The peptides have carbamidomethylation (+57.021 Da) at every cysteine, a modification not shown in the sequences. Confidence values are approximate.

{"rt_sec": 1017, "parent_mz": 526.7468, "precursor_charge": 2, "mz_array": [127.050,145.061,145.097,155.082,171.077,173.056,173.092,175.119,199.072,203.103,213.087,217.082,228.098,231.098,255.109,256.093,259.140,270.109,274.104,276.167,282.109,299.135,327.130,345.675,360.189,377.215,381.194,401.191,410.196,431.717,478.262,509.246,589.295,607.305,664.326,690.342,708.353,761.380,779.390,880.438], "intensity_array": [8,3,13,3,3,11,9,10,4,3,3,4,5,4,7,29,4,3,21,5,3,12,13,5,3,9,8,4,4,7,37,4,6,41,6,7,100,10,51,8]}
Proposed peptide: GN(+0.98)TATETTTR
Posterior probability: 99%
PTMs: deamidation on N2
Calculated monoisotopic mass: 1051.4782 Da
Error: +0.8 ppm
Bond coverage: 8 of 9
From protein: Smoothelin (SMTN, P53814)
Position in protein: 643-652
Measured neutral mass: 1051.479 Da
Residues whose order the peaks leave open: G1-N2
Peak annotations: {"a2": 145.06, "int TA-CO": 145.10, "int TA-H2O": 155.08, "b2": 173.06, "int TA": 173.09, "y1": 175.12, "int N(+0.98)T-H2O": 199.07, "int TT": 203.10, "int TE-H2O": 213.09, "int N(+0.98)T": 217.08, "int TE": 231.10, "b3-H2O": 256.09, "y2-NH3": 259.14, "b3": 274.10, "y2": 276.17, "b4-H2O": 327.13, "y6-H2O²⁺": 345.68, "y3-NH3": 360.19, "y3": 377.22, "y7-H2O²⁺": 381.19, "y8-H2O²⁺": 431.72, "y4": 478.26, "y5-H2O": 589.30, "y5": 607.31, "y6-H2O": 690.34, "y6": 708.35, "y7-H2O": 761.38, "y7": 779.39, "y8": 880.44}

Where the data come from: The specimen is from Homo sapiens. Sample details: clinical group: histologically normal; time: adult; material: urinary bladder; extract: SDS-PAGE gel protein fractionation; method: gel fractionation, LTQ Orbitrap Elite; fraction: 13. enzyme=trypsin. The technique used to fragment the peptides was HCD.